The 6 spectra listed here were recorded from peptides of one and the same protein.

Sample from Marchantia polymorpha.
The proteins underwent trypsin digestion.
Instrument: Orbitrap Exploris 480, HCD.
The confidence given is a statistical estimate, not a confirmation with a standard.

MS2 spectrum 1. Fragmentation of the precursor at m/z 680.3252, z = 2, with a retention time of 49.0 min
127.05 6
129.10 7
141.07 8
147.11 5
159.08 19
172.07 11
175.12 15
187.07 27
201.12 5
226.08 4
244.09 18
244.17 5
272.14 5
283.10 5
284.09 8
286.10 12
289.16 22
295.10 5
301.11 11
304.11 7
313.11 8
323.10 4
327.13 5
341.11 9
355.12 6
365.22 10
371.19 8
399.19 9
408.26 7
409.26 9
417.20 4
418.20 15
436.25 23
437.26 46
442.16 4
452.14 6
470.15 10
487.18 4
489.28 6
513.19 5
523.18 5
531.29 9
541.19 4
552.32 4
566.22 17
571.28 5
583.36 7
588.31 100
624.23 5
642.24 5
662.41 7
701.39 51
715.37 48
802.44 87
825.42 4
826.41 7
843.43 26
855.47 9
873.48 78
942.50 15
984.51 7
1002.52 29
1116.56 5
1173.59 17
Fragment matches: 159.08: a2, 172.07: GN internal, 175.12: y1, 187.07: b2, 226.08: b3-H2O, 244.09: b3, 272.14: y2-NH3, 283.10: EGN-H2O internal, 289.16: y2, 301.11: EGN internal, 341.11: b4-NH3, 418.20: y3, 470.15: b5-NH3, 487.18: b5, 531.29: y4, 541.19: b6-NH3, 571.28: y5-NH3, 588.31: y5, 642.24: b7-NH3, 701.39: y6, 802.44: y7, 855.47: y8-H2O, 873.48: y8, 984.51: y9-H2O, 1002.52: y9, 1116.56: y10, 1173.59: y11
Putative peptide: GEGNEATIGLENR (near certain)

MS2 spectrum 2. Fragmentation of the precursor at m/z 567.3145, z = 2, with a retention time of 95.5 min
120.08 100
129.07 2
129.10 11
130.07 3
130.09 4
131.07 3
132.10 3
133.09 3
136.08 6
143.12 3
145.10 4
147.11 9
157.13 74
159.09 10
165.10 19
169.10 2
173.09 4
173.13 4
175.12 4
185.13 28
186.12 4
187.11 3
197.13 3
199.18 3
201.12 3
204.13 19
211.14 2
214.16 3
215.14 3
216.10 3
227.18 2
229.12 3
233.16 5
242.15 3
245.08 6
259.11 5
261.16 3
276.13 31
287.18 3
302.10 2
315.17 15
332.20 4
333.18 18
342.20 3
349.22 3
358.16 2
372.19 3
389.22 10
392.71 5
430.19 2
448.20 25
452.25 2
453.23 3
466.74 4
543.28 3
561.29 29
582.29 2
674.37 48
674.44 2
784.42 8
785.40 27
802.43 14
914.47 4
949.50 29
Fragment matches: 120.08: immonium F, 129.10: y1-H2O, 130.09: y1-NH3, 147.11: y1, 157.13: a2, 185.13: b2, 186.12: y2-H2O, 187.11: y2-NH3, 199.18: LL-CO internal, 201.12: LD-CO internal, 204.13: y2, 214.16: QL-CO internal, 227.18: LL internal, 229.12: LD internal, 233.16: LF-CO internal, 242.15: QL internal, 245.08: DE internal, 261.16: LF internal, 276.13: FQ internal, 302.10: DEG internal, 315.17: y3-H2O, 332.20: b3, 333.18: y3, 342.20: LLD internal, 358.16: LDE internal, 389.22: LFQ internal, 392.71: y7-H2O^2+, 430.19: y4-H2O, 448.20: y4, 466.74: y8-NH3^2+, 543.28: y5-H2O, 561.29: y5, 674.37: y6, 784.42: b7-NH3, 785.40: y7-NH3, 802.43: y7, 949.50: y8
Putative peptide: ALFQLLDEGK (near certain)

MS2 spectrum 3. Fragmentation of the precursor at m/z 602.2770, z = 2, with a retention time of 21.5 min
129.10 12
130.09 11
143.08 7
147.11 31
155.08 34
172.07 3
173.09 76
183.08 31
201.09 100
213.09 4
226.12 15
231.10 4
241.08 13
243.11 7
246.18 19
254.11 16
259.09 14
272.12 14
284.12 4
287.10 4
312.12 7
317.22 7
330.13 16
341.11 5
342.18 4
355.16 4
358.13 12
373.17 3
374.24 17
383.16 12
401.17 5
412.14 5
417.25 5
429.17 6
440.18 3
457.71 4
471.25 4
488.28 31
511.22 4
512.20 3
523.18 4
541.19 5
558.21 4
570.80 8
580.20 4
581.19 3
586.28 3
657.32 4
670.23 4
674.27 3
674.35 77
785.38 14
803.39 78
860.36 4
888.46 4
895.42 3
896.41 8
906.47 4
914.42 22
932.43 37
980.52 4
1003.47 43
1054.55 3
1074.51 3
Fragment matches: 129.10: y1-H2O, 130.09: y1-NH3, 143.08: AA internal, 147.11: y1, 172.07: NG internal, 173.09: a2, 183.08: b2-H2O, 201.09: b2, 231.10: EE-CO internal, 241.08: EE-H2O internal, 243.11: NGA internal, 246.18: y2, 254.11: b3-H2O, 259.09: EE internal, 272.12: b3, 287.10: DNG internal, 312.12: AEE-H2O internal, 317.22: y3, 330.13: AEE internal, 342.18: NGAV internal, 358.13: ADNG internal, 373.17: a4, 374.24: y4, 383.16: b4-H2O, 401.17: b4, 457.71: y9-H2O^2+, 471.25: y5-NH3, 488.28: y5, 512.20: b5-H2O, 586.28: y6-NH3, 657.32: y7-NH3, 674.35: y7, 785.38: y8-H2O, 803.39: y8, 914.42: y9-H2O, 932.43: y9, 1003.47: y10, 1074.51: y11
Putative peptide: EAAEEADNGAVK (near certain)

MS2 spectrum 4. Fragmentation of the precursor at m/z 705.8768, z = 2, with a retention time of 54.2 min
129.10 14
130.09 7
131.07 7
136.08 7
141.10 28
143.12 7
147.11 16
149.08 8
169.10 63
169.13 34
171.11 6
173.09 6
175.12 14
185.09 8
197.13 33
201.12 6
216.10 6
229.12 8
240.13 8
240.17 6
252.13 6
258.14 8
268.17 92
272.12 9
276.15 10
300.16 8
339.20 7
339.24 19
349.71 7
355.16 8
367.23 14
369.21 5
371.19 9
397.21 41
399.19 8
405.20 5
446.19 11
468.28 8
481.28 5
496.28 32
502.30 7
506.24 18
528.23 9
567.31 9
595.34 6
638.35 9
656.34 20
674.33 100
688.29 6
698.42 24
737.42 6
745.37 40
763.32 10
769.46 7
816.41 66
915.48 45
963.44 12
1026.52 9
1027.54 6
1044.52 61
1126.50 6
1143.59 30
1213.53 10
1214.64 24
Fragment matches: 129.10: y1-H2O, 130.09: y1-NH3, 141.10: PA-CO internal, 143.12: AV-CO internal, 147.11: y1, 169.10: PA internal, 169.13: a2, 171.11: AV internal, 173.09: AT internal, 197.13: b2, 201.12: VE-CO internal, 229.12: VE internal, 240.13: AAP internal, 240.17: a3, 258.14: y2-H2O, 268.17: b3, 276.15: y2, 300.16: AVE internal, 339.20: VAAP internal, 339.24: a4, 367.23: b4, 371.19: EVAA internal, 397.21: PAVE internal, 399.19: PATE internal, 405.20: y3, 468.28: a5, 496.28: b5, 506.24: y4, 528.23: PATEE internal, 595.34: b6, 656.34: y13^2+, 674.33: y6, 737.42: b8, 745.37: y7, 816.41: y8, 915.48: y9, 1044.52: y10, 1143.59: y11
Putative peptide: VPAVEVAAPATEEK (near certain)

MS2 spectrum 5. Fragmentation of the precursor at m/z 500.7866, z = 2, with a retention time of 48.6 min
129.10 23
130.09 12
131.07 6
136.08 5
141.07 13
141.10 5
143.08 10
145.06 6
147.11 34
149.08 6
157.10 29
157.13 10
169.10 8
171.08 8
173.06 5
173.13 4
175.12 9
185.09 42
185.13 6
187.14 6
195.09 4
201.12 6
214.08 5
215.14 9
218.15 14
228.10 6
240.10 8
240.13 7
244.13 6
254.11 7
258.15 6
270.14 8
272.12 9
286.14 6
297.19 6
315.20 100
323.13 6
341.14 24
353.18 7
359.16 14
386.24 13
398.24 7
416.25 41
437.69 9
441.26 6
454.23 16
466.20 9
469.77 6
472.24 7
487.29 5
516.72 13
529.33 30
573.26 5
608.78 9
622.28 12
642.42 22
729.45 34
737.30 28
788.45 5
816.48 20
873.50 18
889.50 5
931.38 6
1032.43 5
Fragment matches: 129.10: y1-H2O, 130.09: y1-NH3, 141.10: PA-CO internal, 145.06: GS internal, 147.11: y1, 157.10: a2, 169.10: PA internal, 185.09: b2, 187.14: IT-CO internal, 201.12: y2-NH3, 215.14: IT internal, 218.15: y2, 244.13: a3, 254.11: b3-H2O, 270.14: TPA internal, 272.12: b3, 297.19: y3-H2O, 315.20: y3, 341.14: b4-H2O, 359.16: b4, 398.24: y4-H2O, 416.25: y4, 454.23: b5-H2O, 472.24: b5, 529.33: y5, 642.42: y6, 729.45: y7, 816.48: y8, 873.50: y9
Putative peptide: [Delta:H(2)C(2)]-TGSSLITPAK (very likely)

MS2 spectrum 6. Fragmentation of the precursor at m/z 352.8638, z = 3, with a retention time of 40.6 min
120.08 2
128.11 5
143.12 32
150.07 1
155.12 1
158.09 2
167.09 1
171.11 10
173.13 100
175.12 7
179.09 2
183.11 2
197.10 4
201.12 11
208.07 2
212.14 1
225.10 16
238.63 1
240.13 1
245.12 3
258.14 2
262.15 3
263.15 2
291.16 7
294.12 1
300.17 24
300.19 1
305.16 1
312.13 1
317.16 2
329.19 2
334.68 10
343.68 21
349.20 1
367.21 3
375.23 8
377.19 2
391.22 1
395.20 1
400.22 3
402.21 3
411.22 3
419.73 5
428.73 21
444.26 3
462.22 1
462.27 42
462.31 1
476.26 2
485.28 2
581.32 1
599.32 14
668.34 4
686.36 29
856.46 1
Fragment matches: 143.12: LG-CO internal, 158.09: y1-NH3, 171.11: LG internal, 173.13: a2, 175.12: y1, 183.11: b2-H2O, 197.10: SH-CO internal, 201.12: b2, 225.10: SH internal, 240.13: b3-H2O, 245.12: y2-NH3, 258.14: b3, 262.15: y2, 291.16: y5-H2O^2+, 294.12: SHS-H2O internal, 300.17: y5^2+, 312.13: SHS internal, 334.68: y6-H2O^2+, 343.68: y6^2+, 375.23: y3, 391.22: y7-H2O^2+, 395.20: GLSH internal, 400.22: y7^2+, 419.73: y8-H2O^2+, 428.73: y8^2+, 444.26: y4-H2O, 462.27: y4, 485.28: y9^2+, 581.32: y5-H2O, 599.32: y5, 668.34: y6-H2O, 686.36: y6, 856.46: y8
Putative peptide: SLGLSHSLSR (near certain)

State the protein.
Nop domain-containing protein (AXG93_3105s1200, A0A176WKQ4).

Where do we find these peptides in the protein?
ALFQLLDEGK (110-119), SLGLSHSLSR (235-244), GEGNEATIGLENR (472-484), TGSSLITPAK (522-531), VPAVEVAAPATEEK (587-600), EAAEEADNGAVK (611-622).

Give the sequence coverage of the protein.
69 of 634 residues covered (11%).